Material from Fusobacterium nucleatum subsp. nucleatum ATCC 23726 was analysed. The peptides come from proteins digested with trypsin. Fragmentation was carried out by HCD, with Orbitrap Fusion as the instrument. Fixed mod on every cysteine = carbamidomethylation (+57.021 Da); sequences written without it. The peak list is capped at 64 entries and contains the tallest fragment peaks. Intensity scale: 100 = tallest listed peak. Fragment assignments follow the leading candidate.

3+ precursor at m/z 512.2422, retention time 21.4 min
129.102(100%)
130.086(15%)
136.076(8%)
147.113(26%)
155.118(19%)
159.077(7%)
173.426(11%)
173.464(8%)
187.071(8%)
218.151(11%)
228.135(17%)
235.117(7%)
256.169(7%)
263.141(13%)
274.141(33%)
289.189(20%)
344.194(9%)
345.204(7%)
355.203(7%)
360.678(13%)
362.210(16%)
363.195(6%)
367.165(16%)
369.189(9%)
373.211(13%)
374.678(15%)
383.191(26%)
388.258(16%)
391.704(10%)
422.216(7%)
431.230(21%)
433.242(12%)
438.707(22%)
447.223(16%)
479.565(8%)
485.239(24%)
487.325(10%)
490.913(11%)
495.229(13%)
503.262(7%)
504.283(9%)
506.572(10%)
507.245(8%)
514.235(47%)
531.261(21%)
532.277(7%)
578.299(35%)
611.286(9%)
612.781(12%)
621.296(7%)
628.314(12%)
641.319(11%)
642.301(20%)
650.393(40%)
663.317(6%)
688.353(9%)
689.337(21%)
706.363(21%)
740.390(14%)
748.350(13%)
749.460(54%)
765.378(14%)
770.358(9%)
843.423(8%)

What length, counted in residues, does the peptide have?
Residues: 13.

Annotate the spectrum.
y1 at 147.113, y5 at 495.229, y6 at 642.301, y7 at 770.358, b1 at 155.118, b4 at 531.261, b5 at 628.314, b6 at 765.378, b6++ at 383.191, b7++ at 447.223, b11++ at 621.296, y1-H2O at 129.102, y1-NH3 at 130.086, y4-CH4SO at 344.194, y5-CH4SO at 431.230, y6-CH4SO at 578.299, y7-CH4SO at 706.363, y8-CH4SO at 843.423, b3-NH3 at 367.165, b4-NH3 at 514.235, b5-NH3 at 611.286, b6-NH3 at 748.350, b6-NH3++ at 374.678, b7-NH3++ at 438.707, b11-NH3++ at 612.781, precursor-CH4SO+++ at 490.913, precursor-NH3+++ at 506.572

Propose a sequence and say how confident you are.
(+26.02)-KNDFPHQFSGGM(+15.99)K
Estimated confidence: 0.90

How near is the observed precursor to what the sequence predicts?
Expected m/z 512.2418; deviation +0.9 ppm.